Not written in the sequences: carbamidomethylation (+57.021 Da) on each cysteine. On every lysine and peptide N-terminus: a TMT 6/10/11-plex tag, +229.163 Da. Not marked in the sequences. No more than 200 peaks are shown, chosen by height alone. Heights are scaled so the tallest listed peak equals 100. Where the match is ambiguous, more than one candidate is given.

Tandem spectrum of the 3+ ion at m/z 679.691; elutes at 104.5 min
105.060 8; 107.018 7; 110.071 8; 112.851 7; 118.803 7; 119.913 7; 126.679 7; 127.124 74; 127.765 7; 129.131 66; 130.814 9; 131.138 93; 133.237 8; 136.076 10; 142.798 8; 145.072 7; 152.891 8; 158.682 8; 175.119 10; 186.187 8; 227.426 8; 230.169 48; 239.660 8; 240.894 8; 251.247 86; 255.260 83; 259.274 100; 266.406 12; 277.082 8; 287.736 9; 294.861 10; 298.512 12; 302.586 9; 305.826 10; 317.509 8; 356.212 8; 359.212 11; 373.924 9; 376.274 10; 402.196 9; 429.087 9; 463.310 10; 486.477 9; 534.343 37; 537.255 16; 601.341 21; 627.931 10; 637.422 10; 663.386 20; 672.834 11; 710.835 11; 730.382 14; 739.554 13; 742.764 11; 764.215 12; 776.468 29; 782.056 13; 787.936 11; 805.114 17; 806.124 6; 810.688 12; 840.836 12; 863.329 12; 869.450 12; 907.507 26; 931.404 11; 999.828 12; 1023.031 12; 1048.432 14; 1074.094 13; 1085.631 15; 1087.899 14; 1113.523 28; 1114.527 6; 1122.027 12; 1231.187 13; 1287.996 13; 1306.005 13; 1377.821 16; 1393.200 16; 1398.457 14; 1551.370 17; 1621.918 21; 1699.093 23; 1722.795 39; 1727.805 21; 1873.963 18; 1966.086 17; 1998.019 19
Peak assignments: tag reporter at 131.138, tag reporter at 127.124, tag reporter at 129.131, whole tag at 230.169, y3 at 534.343, y5 at 776.468, b7-NH3 at 1113.523, y6 at 907.507, b3 at 601.341, y4 at 663.386, b4 at 730.382, b5-NH3 at 869.450, b1 at 359.212, y2 at 463.310, y1 at 376.274, b7-NH3 M+1 at 1114.527
Suggested sequence: ELEEREDMLEASK - 0.99
PTMs: only the fixed ones
Elemental formula: C80[13C]8H147N19[15N]2O31S
Explained intensity: 32%
Backbone bonds with an ion: 9 of 12
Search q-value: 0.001
Protein's organism: Mytilus galloprovincialis
Observed mass: 2036.051 Da

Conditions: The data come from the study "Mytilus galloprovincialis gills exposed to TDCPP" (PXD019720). organism=Mytilus galloprovincialis. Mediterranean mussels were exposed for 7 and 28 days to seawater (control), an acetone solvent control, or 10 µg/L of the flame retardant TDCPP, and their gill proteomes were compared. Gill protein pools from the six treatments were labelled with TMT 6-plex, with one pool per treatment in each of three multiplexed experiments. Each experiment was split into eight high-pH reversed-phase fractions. Recorded for this sample: run type: fraction series; material: gills; mixed conditions: control, solvent control (acetone) and TDCPP 10 µg/L at 7 and 28 days; extract: high pH reversed-phase peptide fraction; fraction: fraction 1. For digestion, trypsin was used. These spectra were measured on LTQ Orbitrap Elite.